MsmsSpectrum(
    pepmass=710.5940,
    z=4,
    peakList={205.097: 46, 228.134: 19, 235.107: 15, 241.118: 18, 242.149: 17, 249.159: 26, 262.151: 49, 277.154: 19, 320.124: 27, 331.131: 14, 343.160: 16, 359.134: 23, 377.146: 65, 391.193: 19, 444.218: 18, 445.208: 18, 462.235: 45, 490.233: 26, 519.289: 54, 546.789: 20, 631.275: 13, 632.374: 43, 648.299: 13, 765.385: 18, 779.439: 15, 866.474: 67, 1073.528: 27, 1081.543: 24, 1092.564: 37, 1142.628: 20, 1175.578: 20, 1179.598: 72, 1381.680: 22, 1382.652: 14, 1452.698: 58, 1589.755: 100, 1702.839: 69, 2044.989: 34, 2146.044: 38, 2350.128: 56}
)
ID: GDFGLGFTDNIIHASDSPESFIKESR, almost certain
Mods: none; Elemental formula: C125H187N33O43; Precursor mass error: +0.3 ppm; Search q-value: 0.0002; Taxon: Nitrososphaera viennensis
Ions assigned: 205.097 = int(FG), 228.134 = int(NI), 235.107 = int(SF), 262.151 = y2, 320.124 = b3, 343.160 = int(DNI), 359.134 = b4-H2O, 377.146 = b4, 391.193 = y3, 462.235 = a5, 490.233 = b5, 519.289 = y4, 546.789 = y9++, 632.374 = y5, 779.439 = y6, 866.474 = y7, 1073.528 = y19++, 1092.564 = y9, 1175.578 = y21++, 1179.598 = y10, 1382.652 = y25-H2O++, 1452.698 = y13, 1589.755 = y14, 1702.839 = y15, 2044.989 = y18, 2146.044 = y19, 2350.128 = y21

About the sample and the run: Organism: Nitrososphaera viennensis EN76. Digest: trypsin. What were the spectra measured on? Q Exactive Plus. Charge deconvolution was applied to those fragments whose charge was readable.